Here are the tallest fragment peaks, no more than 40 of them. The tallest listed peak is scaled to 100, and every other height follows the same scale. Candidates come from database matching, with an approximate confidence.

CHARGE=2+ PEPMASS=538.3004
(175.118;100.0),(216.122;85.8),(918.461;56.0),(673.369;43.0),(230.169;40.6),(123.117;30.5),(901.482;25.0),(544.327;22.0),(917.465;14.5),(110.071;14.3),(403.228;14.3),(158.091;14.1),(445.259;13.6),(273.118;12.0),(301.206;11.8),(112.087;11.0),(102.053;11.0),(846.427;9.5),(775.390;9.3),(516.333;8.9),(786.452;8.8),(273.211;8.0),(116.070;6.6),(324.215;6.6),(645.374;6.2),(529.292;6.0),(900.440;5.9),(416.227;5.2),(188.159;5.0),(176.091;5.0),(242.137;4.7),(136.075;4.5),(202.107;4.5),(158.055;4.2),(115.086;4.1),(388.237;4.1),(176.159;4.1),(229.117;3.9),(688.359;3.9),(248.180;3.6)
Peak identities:
- y1, 175.118
- y3, 403.228
- y6, 688.359
- y7, 775.390
- b1, 301.206
- b2, 388.237
- b3, 445.259
- b4, 544.327
- b5, 673.369
- b6, 786.452
- b7, 901.482
- y1-NH3, 158.091
- y2-NH3, 273.118
- a1, 273.211
- a4, 516.333
- a5, 645.374
- precursor-H2O++, 529.292
- internal VE, 229.117
- immonium E, 102.053
- immonium R-NH3, 112.087
- tag ion, 230.169
Candidate: (tmt)-ASGVELDR
Certainty: 0.99
Mods: a TMT 6/10/11-plex tag on the N-terminus; Chemical formula: C42[13C]4H79N12[15N]O16; Theoretical neutral mass: 1074.5872 Da; Error: -0.9 ppm; Cleavages seen: 7 of 7; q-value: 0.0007; Protein match: SAM domain-containing protein (NEMVEDRAFT_v1g79910, A7RFP8); Residues: 42-49; Organism: Nematostella vectensis

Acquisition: Sample organism: Nematostella vectensis. Sample details: material: decellularized mesoglea (extracellular matrix). The peptides come from proteins digested with trypsin. Instrument for these spectra: Q Exactive.